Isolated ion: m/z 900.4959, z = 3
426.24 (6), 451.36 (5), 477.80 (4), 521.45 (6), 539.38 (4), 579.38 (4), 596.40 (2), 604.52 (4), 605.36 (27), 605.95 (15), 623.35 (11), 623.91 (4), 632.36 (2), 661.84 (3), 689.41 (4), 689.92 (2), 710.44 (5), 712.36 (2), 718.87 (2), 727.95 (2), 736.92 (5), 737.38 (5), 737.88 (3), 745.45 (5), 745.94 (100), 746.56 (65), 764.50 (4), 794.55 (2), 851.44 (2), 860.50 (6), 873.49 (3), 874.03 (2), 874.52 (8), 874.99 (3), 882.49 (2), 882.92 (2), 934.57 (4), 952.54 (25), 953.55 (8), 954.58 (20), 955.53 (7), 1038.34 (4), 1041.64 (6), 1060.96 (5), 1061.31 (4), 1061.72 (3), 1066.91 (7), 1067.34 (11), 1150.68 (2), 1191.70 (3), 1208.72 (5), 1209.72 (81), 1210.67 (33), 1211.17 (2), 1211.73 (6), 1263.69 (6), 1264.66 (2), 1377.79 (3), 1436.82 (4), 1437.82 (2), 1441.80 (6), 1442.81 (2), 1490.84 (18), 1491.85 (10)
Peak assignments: 451.36 y_1, 579.38 y_2, 710.44 y_3, 954.58 y_5, 477.80 y_5 2+, 1041.64 y_6, 1209.72 y_8, 605.36 y_8 2+, 661.84 y_9 2+, 1436.82 y_10, 718.87 y_10 2+, 874.52 y_13 2+, 604.52 b_3, 764.50 b_4, 851.44 b_5, 952.54 b_6, 1150.68 b_8, 1263.69 b_9, 632.36 b_9 2+, 1377.79 b_10, 689.41 b_10 2+, 1490.84 b_11, 745.94 b_11 2+, 794.55 b_12 2+, 873.49 b_14 2+, 1191.70 y_8-H2O, 934.57 b_6-H2O, 623.35 b_9-H2O 2+, 953.55 b_6 isotope, 955.53 y_5 isotope, 1210.67 y_8 isotope, 1264.66 b_9 isotope, 1437.82 y_10 isotope, 1491.85 b_11 isotope
Ranking:
  [TMTpro]-SVLC[Carbamidomethyl]STPTINIPASPFMQK[TMTpro] (99%)
Mods: a TMTpro tag on the N-terminus, carbamidomethylation on C4 and a TMTpro tag on K19
Formula: C108[13C]14H201N25[15N]4O34S2
Precursor error: -0.9 ppm
Share of listed intensity explained: 68%
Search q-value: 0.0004
From protein: Lymphokine-activated killer T-cell-originated protein kinase (PBK, Q96KB5)
Protein positions: 19-37
Organism: Homo sapiens
Measured neutral mass: 2698.466 Da
Order taken from the database: S1-L3, P7-T8, P15-F16

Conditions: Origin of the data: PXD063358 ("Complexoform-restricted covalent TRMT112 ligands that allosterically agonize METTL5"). Sample species: Homo sapiens. Sample conditions: strain: Ramos; material: cells; extract: streptavidin enrichment of probe-labelled proteins (protein-directed ABPP); method: TMT multiplex, MS3, Orbitrap; multiplexed conditions: DMSO or competitors FWG-1A, FWG-1B, FWG-2A, FWG-2B (50 µM, 3 h) followed by alkyne probes FWG-3A, FWG-3B, FWG-4A, FWG-4B (10 µM, 1 h); fraction: 01. Peptides were generated by digestion with trypsin. Fragmentation method: CID. The fragment scans are low resolution (about ±0.5 m/z).